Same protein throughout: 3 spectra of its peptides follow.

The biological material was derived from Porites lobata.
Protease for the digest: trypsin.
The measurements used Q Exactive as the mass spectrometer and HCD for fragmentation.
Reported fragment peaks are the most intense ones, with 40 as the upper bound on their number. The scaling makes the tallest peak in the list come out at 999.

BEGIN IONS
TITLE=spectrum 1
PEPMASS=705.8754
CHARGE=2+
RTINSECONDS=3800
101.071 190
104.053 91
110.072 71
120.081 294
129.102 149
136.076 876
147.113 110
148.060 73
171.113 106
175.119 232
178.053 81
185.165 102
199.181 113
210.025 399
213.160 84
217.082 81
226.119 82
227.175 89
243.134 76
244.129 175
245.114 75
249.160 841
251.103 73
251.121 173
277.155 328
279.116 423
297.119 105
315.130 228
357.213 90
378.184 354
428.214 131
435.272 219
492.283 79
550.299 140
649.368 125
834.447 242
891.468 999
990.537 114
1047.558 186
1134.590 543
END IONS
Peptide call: LYSGVGGQVDFLR
Match probability: 99%
Identified fragments: y8 = 891.47 | immonium Y = 136.08 | a2 = 249.16 | y11 = 1134.59 | b2 = 277.16 | immonium F = 120.08 | y7 = 834.45 | y1 = 175.12 | y3 = 435.27 | immonium Q = 101.07 | y10 = 1047.56 | SGV internal = 244.13 | y4 = 550.30 | y5 = 649.37 | y9 = 990.54 | SGV-H2O internal = 226.12 | YS internal = 251.10

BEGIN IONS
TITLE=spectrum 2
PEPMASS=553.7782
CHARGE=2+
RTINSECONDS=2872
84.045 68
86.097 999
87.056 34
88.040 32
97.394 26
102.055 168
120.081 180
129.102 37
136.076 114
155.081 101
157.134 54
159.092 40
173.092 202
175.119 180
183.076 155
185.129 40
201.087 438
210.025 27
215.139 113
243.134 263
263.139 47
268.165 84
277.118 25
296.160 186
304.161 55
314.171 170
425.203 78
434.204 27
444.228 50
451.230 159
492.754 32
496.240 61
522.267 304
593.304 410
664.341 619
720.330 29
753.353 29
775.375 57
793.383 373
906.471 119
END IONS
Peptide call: EALEAAAFER
Match probability: 99%
Identified fragments: immonium L/I = 86.10 | y6 = 664.34 | b2 = 201.09 | y5 = 593.30 | y7 = 793.38 | y4 = 522.27 | LE internal = 243.13 | a2 = 173.09 | b3-H2O = 296.16 | immonium F = 120.08 | y1 = 175.12 | b3 = 314.17 | a1 = 102.06 | y3 = 451.23 | b2-H2O = 183.08 | y8 = 906.47 | LE-CO internal = 215.14 | b4-H2O = 425.20 | immonium E-H2O = 84.05 | b5-H2O = 496.24 | y7-H2O = 775.38 | y2 = 304.16 | AL-CO internal = 157.13 | AL internal = 185.13 | y3-NH3 = 434.20 | FE internal = 277.12

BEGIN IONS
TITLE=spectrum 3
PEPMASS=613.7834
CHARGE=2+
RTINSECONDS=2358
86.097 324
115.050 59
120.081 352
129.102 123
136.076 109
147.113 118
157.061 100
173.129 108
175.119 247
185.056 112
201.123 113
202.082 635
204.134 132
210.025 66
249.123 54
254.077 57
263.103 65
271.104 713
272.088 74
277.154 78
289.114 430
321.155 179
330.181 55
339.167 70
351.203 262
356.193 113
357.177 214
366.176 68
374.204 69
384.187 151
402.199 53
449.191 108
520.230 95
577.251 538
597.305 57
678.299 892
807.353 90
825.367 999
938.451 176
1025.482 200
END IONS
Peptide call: SNSLFTGANC[+57.0215]R
Match probability: 99%
Identified fragments: y7 = 825.37 | y6 = 678.30 | b3-H2O = 271.10 | b2 = 202.08 | y5 = 577.25 | b3 = 289.11 | immonium F = 120.08 | immonium L/I = 86.10 | y1 = 175.12 | y9 = 1025.48 | y8 = 938.45 | b4-H2O = 384.19 | SL internal = 201.12 | b2-NH3 = 185.06 | y3 = 449.19 | SL-CO internal = 173.13 | y4 = 520.23 | y7-H2O = 807.35 | b3-NH3 = 272.09 | a4 = 374.20 | FT internal = 249.12 | b4 = 402.20

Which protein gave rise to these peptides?
Acetyl-CoA hydrolase (PLOB_00008809, A0ABN8QP81).

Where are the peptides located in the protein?
SNSLFTGANCR (132-142), LYSGVGGQVDFLR (386-398), EALEAAAFER (476-485).

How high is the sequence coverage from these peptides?
Out of 493 residues, 34; that is 7%.